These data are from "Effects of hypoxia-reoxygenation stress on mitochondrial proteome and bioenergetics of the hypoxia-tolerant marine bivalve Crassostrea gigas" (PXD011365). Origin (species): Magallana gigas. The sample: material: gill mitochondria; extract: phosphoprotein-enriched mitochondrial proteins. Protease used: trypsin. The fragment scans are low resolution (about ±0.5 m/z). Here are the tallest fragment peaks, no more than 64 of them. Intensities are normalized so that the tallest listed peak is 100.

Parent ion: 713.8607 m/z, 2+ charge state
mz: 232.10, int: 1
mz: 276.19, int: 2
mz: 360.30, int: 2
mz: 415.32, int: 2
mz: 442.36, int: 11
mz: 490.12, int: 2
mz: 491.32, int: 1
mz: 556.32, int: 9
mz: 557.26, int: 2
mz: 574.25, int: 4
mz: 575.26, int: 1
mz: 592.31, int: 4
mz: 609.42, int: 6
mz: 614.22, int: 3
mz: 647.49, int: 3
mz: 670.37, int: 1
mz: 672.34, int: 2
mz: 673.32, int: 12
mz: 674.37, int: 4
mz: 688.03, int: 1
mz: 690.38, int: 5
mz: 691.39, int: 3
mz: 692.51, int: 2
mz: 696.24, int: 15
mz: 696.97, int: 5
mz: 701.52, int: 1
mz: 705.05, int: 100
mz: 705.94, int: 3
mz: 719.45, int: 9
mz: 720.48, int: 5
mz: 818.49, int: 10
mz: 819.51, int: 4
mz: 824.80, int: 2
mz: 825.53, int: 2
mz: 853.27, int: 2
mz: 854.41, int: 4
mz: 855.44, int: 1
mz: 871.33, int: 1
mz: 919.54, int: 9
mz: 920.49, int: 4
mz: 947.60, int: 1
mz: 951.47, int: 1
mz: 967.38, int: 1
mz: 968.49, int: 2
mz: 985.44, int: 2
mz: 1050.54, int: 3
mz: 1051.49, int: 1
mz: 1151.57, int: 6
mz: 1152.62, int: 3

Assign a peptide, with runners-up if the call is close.
QFTMTVYNPLGR 0.99

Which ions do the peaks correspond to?
| m/z | ion |
|---|---|
| 276.19 | b2 |
| 442.36 | y4 |
| 490.12 | b4-H2O |
| 556.32 | y5 |
| 557.26 | y5 isotope |
| 592.31 | b5-NH3 |
| 609.42 | b5 |
| 690.38 | b6-H2O |
| 705.05 | parent-H2O 2+ |
| 719.45 | y6 |
| 720.48 | y6 isotope |
| 818.49 | y7 |
| 819.51 | y7 isotope |
| 854.41 | b7-NH3 |
| 855.44 | b7-NH3 isotope |
| 919.54 | y8 |
| 920.49 | y8 isotope |
| 968.49 | b8-NH3 |
| 985.44 | b8 |
| 1050.54 | y9 |
| 1051.49 | y9 isotope |
| 1151.57 | y10 |
| 1152.62 | y10 isotope |

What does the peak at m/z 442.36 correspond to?
The peak at m/z 442.36 is y4: the last 4 residues (PLGR), charge 1+.